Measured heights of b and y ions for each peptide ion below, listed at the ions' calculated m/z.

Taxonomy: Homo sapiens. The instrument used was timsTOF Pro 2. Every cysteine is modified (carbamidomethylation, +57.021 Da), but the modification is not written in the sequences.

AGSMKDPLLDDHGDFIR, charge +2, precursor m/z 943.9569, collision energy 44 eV
435.271 / 73% y3;
475.233 / 48% b5;
590.260 / 92% b6;
607.320 / 22% y5;
744.379 / 83% y6;
859.406 / 36% y7;
913.481 / 78% b9;
1028.508 / 26% b10;
1087.517 / 52% y9;
1143.535 / 50% b11;
1200.601 / 10% y10;
1280.594 / 10% b12;
1297.654 / 45% y11;
1412.680 / 26% y12;
1452.642 / 100% b14

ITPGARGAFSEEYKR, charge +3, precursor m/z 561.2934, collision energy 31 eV
466.277 / 27% y3;
479.735 / 100% y7^2+;
543.764 / 23% y9^2+;
595.320 / 19% y4;
724.362 / 55% y5;
811.394 / 48% y6;
958.463 / 43% y7;
958.510 / 29% b10;
1029.500 / 20% y8;
1086.521 / 34% y9;
1087.553 / 31% b11

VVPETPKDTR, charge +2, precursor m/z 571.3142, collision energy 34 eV
276.167 / 45% y2;
391.194 / 18% y3;
526.287 / 71% b5;
616.341 / 100% y5;
717.389 / 67% y6;
846.432 / 59% y7;
866.462 / 34% b8;
943.484 / 89% y8

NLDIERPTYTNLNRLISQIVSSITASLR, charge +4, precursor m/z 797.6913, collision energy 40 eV
375.235 / 77% y3;
446.272 / 45% y4;
547.320 / 86% y5;
660.404 / 53% y6;
747.436 / 79% y7;
834.468 / 100% y8;
933.536 / 27% y9;
964.023 / 18% b16^2+;
1007.539 / 60% b17^2+;
1046.620 / 58% y10;
1071.569 / 36% b18^2+;
1128.111 / 46% b19^2+;
1321.219 / 36% b23^2+

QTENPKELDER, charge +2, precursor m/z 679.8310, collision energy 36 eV
230.114 / 38% b2;
359.156 / 100% b3;
419.188 / 37% y3;
473.199 / 62% b4;
661.315 / 60% y5;
789.410 / 51% y6;
886.463 / 52% y7;
1055.500 / 66% b9;
1129.548 / 66% y9;
1230.596 / 65% y10

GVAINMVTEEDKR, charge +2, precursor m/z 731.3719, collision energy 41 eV
228.134 / 62% b3;
303.214 / 95% y2;
341.218 / 100% b4;
418.241 / 46% y3;
455.261 / 24% b5;
547.283 / 40% y4;
586.302 / 30% b6;
777.374 / 35% y6;
786.418 / 41% b8;
876.442 / 62% y7;
1007.483 / 21% y8;
1121.526 / 13% y9;
1234.610 / 15% y10;
1305.647 / 39% y11

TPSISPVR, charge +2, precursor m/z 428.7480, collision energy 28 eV
371.240 / 47% y3;
399.224 / 45% b4;
458.272 / 37% y4;
571.356 / 74% y5;
658.388 / 95% y6;
755.441 / 100% y7

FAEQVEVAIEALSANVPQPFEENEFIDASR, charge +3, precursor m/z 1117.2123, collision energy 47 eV
262.151 / 29% y2;
561.299 / 30% y5;
575.282 / 25% b5;
727.333 / 4% y12^2+;
803.393 / 61% b7;
839.889 / 100% y14^2+;
1116.557 / 31% b10;
1182.061 / 31% y21^2+;
1209.538 / 27% y10

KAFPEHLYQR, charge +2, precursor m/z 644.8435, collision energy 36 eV
303.178 / 21% y2;
347.208 / 61% b3;
444.261 / 17% b4;
466.241 / 38% y3;
573.303 / 28% b5;
579.325 / 17% y4;
710.362 / 34% b6;
716.384 / 100% y5;
823.446 / 17% b7;
845.426 / 24% y6;
942.479 / 76% y7;
1089.548 / 20% y8;
1114.568 / 15% b9;
1160.585 / 31% y9

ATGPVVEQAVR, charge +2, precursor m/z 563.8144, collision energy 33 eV
525.303 / 76% b6;
602.326 / 64% y5;
701.394 / 81% y6;
800.462 / 27% y7;
853.441 / 88% b9;
897.515 / 100% y8;
954.537 / 63% y9

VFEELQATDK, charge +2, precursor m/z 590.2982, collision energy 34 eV
247.144 / 51% b2;
363.187 / 19% y3;
376.187 / 50% b3;
434.225 / 53% y4;
505.229 / 55% b4;
562.283 / 32% y5;
675.367 / 41% y6;
804.410 / 55% y7;
918.457 / 35% b8;
933.452 / 100% y8;
1033.484 / 61% b9;
1080.521 / 50% y9

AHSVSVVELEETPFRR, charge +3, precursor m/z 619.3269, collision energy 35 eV
296.135 / 41% b3;
482.236 / 45% b5;
524.283 / 51% y8^2+;
575.341 / 28% y4;
731.388 / 44% y12^2+;
780.923 / 10% y13^2+;
809.415 / 32% b8;
824.439 / 100% y14^2+;
922.499 / 20% b9;
934.474 / 38% y7

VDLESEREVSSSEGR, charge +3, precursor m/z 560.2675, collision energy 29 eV
215.103 / 64% b2;
448.215 / 35% y4;
535.247 / 16% y5;
568.271 / 100% y10^2+;
611.787 / 70% y11^2+;
622.279 / 43% y6;
676.308 / 60% y12^2+;
721.348 / 14% y7;
732.850 / 46% y13^2+;
790.363 / 39% y14^2+;
958.448 / 19% b8;
1057.516 / 62% b9

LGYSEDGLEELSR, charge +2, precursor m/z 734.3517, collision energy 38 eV
334.176 / 30% b3;
375.235 / 35% y3;
421.208 / 100% b4;
504.278 / 26% y4;
633.320 / 32% y5;
665.278 / 14% b6;
722.299 / 40% b7;
746.404 / 27% y6;
803.426 / 45% y7;
918.453 / 34% y8;
964.426 / 20% b9;
1047.495 / 40% y9;
1093.468 / 20% b10;
1134.527 / 29% y10;
1297.591 / 32% y11;
1354.612 / 23% y12